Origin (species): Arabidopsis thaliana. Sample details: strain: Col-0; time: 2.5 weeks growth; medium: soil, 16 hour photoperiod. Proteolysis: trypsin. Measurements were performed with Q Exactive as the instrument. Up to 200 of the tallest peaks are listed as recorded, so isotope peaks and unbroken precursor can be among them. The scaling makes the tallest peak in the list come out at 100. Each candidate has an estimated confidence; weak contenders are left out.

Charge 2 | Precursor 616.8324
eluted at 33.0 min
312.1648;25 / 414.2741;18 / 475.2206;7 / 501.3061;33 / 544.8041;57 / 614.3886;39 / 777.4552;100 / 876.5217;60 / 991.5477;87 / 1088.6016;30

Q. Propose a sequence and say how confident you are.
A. GSPDVYLSGPIK - near certain

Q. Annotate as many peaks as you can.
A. 414.2741 [y4]; 501.3061 [y5]; 614.3886 [y6]; 777.4552 [y7]; 876.5217 [y8]; 991.5477 [y9]; 1088.6016 [y10]; 544.8041 [y10^2]; 475.2206 [PDVY internal]

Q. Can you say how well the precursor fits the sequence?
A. That is an error of +4.4 ppm, since the calculated m/z is 616.8297.